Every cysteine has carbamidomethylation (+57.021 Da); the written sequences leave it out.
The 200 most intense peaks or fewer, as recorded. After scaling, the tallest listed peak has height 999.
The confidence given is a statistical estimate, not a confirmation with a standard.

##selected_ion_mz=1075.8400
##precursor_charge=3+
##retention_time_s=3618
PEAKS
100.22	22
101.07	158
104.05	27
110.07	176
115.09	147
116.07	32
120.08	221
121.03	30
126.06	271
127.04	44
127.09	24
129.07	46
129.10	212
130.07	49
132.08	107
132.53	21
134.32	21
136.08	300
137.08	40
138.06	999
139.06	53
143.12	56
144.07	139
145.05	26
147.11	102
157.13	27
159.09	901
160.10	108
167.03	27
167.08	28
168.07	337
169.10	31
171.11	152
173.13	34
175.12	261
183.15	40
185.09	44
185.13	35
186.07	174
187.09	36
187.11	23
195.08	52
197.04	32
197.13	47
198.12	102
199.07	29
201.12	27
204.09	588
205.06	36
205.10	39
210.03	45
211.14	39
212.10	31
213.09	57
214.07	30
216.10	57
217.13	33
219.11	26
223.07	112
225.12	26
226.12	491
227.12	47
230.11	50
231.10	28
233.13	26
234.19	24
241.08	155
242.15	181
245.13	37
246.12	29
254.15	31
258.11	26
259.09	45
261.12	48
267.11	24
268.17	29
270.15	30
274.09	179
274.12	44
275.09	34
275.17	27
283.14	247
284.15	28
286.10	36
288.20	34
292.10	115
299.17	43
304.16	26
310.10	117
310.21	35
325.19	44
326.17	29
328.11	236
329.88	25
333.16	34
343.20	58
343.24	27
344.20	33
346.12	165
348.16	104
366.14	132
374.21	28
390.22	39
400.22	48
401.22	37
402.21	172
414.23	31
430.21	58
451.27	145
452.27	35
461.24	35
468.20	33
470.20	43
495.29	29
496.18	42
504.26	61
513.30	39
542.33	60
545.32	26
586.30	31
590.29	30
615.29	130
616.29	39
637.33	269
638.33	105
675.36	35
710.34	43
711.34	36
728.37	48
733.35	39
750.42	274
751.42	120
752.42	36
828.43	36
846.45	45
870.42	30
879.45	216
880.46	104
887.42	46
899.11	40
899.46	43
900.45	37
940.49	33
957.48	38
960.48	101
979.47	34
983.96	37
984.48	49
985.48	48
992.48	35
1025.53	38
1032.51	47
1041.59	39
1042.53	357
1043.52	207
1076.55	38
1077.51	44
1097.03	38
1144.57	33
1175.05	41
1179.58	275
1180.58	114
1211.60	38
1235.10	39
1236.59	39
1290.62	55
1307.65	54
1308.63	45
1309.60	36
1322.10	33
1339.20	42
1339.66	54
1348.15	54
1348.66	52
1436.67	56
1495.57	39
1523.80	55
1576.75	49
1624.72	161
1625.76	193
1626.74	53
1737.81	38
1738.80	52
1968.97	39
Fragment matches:
| m/z | ion |
|---|---|
| 175.12 | y1 +R |
| 288.20 | y2 +I |
| 451.27 | y3 +Y |
| 637.33 | y5 +GE |
| 750.42 | y6 +L |
| 879.45 | y7 +E |
| 1042.53 | y8 +Y |
| 1179.58 | y9 +H |
| 590.29 | y9²⁺ |
| 1307.65 | y10 +Q |
| 1436.67 | y11 +E |
| 1624.72 | y13 +GM |
| 1737.81 | y14 +L |
| 983.96 | y16²⁺ +TQ |
| 1235.10 | y21²⁺ |
| 259.09 | b2 +[Acetyl]-ES |
| 346.12 | b3 +S |
| 1290.62 | y10-NH3 |
| 710.34 | y11-NH3²⁺ |
| 241.08 | b2-H2O |
| 328.11 | b3-H2O |
| 144.07 | a1 |
| 231.10 | a2 |
| 283.14 | int(PQG) |
| 299.17 | int(GQL) |
| 325.19 | int(QLT-H2O) |
| 333.16 | int(QGF) |
| 343.20 | int(QLT) |
| 400.22 | int(GQLT) |
| 430.21 | int(PQGF) |
| 615.29 | int(PQGFGQ) |
| 101.07 | Q immonium |
| 104.05 | M immonium |
| 110.07 | H immonium |
| 120.08 | F immonium |
| 136.08 | Y immonium |
| 159.09 | W immonium |
| 137.08 | Y immonium 13C |
| 160.10 | W immonium 13C |
| 284.15 | int(PQG) 13C |
| 452.27 | y3 13C |
| 616.29 | int(PQGFGQ) 13C |
| 638.33 | y5 13C |
| 751.42 | y6 13C |
| 752.42 | y6 13C2 |
| 880.46 | y7 13C |
| 1043.52 | y8 13C |
| 1180.58 | y9 13C |
| 1738.80 | y14 13C |
Possible identities: {"[Acetyl]-ESSWPQGFGQLTQLGMEQHYELGEYIR": "99%"}
Modifications: acetylation on the N-terminus
Chemical formula: C144H209N37O46S
Theoretical neutral mass: 3224.4873 Da
Backbone bonds with an ion: 16 of 26
Protein match: Prostatic acid phosphatase (ACP3, P15309)
Protein's organism: Homo sapiens
Precursor neutral mass: 3224.498 Da
Residues whose order the peaks leave open: E1-S2, W4-Q6, G7-L11, T12-Q13, G15-M16, G23-E24

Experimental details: The sample derives from Homo sapiens. Experimental condition: material: ejaculated spermatozoa. Enzyme: trypsin. The experiment used HCD for fragmentation.